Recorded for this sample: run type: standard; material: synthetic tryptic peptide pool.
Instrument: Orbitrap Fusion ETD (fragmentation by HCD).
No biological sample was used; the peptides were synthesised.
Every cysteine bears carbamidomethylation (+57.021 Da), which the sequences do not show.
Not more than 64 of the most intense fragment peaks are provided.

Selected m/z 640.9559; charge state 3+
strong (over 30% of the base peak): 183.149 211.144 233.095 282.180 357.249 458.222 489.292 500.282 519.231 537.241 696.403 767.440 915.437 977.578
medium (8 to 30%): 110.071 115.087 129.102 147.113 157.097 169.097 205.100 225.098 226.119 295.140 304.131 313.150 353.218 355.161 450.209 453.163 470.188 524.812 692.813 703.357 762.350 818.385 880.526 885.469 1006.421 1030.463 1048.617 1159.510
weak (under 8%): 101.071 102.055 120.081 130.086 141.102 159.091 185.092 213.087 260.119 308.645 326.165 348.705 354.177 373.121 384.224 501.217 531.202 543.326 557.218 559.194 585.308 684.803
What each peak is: y1+ +K 147.113; y3+ +PL 357.249; y4+ +W 543.326; y5+ +C 703.357; y6+ +D 818.385; y7+ +P 915.437; y7++ 458.222; y8+ +D 1030.463; y9+ +E 1159.510; y11++ +PQ 692.813; b2+ +HS 225.098; b4+ +PQ 450.209; b5+ +S 537.241; b7+ +PQ 762.350; b9+ +ED 1006.421; y1-H2O+ 129.102; y1-NH3+ 130.086; b5-H2O+ 519.231; b5-H2O++ 260.119; b6-H2O++ 308.645; SPQ-H2O internal 295.140; SPQ internal 313.150; PQE internal 355.161; PDC internal 373.121; PQED internal 470.188; PDCW internal 559.194; immonium Q 101.071; immonium E 102.055; immonium H 110.071; immonium W 159.091
Peptide: HSPQSPQEDPDCWPLK [confident, 99%]
PTMs: only the fixed ones | Cleavages seen: 11 of 15 | Neutral mass: 1919.846 Da